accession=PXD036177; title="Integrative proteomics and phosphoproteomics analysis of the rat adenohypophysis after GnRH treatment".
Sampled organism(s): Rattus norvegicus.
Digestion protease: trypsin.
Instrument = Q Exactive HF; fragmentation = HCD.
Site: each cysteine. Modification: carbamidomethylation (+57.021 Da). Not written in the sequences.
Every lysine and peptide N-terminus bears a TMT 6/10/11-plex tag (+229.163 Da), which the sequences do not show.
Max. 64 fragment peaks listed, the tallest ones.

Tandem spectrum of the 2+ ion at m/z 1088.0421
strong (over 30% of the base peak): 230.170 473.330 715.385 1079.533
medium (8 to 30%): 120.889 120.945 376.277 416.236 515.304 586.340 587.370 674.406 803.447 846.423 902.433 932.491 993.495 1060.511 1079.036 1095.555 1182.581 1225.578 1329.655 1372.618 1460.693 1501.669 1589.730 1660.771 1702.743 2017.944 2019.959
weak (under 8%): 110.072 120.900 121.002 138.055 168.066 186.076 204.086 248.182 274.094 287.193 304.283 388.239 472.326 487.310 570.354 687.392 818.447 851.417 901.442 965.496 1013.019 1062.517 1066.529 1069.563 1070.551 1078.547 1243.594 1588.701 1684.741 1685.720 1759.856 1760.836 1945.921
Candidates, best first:
#1 GEVAEMFSYEESNPK (99%)
Modifications: only the fixed ones
Calculated mass: 2174.0607 Da
Mass error: +4.1 ppm
Share of listed intensity explained: 78%
Backbone bonds with an ion: 14 of 14
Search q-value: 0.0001
Order not fixed by the main ion series: none
Annotated peaks: y2 (473.330) | whole tag (230.170) | b5 (715.385) | precursor-NH3²⁺ (1079.533) | b2 (416.236) | b6 (846.423) | b3 (515.304) | precursor-H2O²⁺ (1079.036) | b4 (586.340) | b7 (993.495) | b13 (1702.743) | y4 (674.406) | y8 (1182.581) | y3 (587.370) | y9 (1329.655) | y5 (803.447) | y6 (932.491) | y10 (1460.693) | b10 (1372.618) | y1 (376.277) | y7 (1095.555) | y12 (1660.771) | b11 (1501.669) | b9-H2O (1225.578) | y11 (1589.730) | b12 (1588.701) | a3 (487.310) | b9 (1243.594) | y13 (1759.856) | a2 (388.239) | b13-H2O (1684.741) | a5 (687.392) | b1 (287.193) | a7 (965.496) | y3-NH3 (570.354) | b13-NH3 (1685.720) | b8-H2O (1062.517)